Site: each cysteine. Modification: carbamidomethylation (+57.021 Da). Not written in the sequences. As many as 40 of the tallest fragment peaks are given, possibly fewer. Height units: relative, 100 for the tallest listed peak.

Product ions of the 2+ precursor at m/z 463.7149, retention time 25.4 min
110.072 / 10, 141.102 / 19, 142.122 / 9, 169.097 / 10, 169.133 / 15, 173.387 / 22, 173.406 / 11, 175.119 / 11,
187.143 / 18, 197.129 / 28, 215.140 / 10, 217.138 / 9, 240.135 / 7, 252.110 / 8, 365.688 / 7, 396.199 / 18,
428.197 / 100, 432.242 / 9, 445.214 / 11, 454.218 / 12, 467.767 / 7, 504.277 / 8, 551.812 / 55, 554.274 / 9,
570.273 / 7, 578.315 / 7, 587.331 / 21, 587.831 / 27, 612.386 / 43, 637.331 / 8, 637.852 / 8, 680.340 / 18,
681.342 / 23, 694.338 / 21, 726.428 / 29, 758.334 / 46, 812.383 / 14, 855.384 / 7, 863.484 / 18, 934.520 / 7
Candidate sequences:
1. APGM[Oxidation]TMFR - 0.55
2. APGMTM[Oxidation]FR - 0.40
Measured neutral mass: 925.415 Da
Peak assignments, taking the likeliest candidate:
428.197	y7++
758.334	y6+
694.338	y6-CH4SO+
141.102	a2+
396.199	y7-CH4SO++
175.119	y1+
169.097	b2+
554.274	y4+
855.384	y7+
Apparently also in the isolation window: LTAPAAHNPLLNR (3+), giving b2+ 215.140, y5+ 612.386, y6+ 726.428, y7+ 863.484, y8+ 934.520

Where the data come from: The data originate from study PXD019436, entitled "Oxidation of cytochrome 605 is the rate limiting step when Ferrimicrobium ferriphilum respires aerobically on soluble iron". Source organism: Ferrimicrobium acidiphilum DSM 19497. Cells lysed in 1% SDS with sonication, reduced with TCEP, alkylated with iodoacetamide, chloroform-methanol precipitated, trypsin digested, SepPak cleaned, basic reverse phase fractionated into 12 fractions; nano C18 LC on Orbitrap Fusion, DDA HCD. Conditions of this sample: run type: fraction series; strain: DSM 19497; material: cells; fraction: basic reverse phase fraction 10. The digesting enzyme was trypsin. Measured on Orbitrap Fusion (HCD).